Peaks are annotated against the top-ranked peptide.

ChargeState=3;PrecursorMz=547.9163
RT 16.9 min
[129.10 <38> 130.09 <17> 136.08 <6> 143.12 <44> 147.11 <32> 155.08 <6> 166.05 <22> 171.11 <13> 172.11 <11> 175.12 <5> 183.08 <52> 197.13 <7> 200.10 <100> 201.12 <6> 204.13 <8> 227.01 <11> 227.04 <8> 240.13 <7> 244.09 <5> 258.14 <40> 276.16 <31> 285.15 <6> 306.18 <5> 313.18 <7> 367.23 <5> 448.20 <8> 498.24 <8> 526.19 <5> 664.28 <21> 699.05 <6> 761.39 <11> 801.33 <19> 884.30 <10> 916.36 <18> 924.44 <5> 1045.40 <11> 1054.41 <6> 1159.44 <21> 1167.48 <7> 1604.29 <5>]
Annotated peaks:
147.11: y1
276.16: y2
448.20: y4
664.28: y6
801.33: y7
916.36: y8
1045.40: y9
1159.44: y10
200.10: b2
313.18: b3
129.10: y1-H2O
130.09: y1-NH3
258.14: y2-H2O
183.08: b2-NH3
172.11: a2
143.12: internal LG-CO
171.11: internal LG
244.09: internal NE
285.15: internal GIN
Peptide call: AQLGINEDHSEGDEK, secure
Chemical formula: C66H104N20O29
Mass error: -0.4 ppm
Matched intensity: 76%
Cleavages seen: 10 of 14
From protein: Cytospin-A (SPECC1L, Q69YQ0)
Residues: 211-225
Species: Homo sapiens

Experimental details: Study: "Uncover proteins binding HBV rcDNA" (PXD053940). The analysed material came from Homo sapiens. Host proteins taking part in repair of hepatitis B virus relaxed circular DNA into cccDNA were sought with an in vitro repair system. Streptavidin beads carrying biotinylated HBV rcDNA, or beads without rcDNA as control, were incubated with HepG2-NTCP-K7 cell extract, and the bound proteins were identified by mass spectrometry. Sample conditions: strain: HepG2-NTCP-K7; material: cell extract; time: 5 min; extract: streptavidin bead pull-down, urea elution. For digestion, trypsin was used. Tandem mass spectra were obtained on Orbitrap Exploris 480 by means of HCD fragmentation.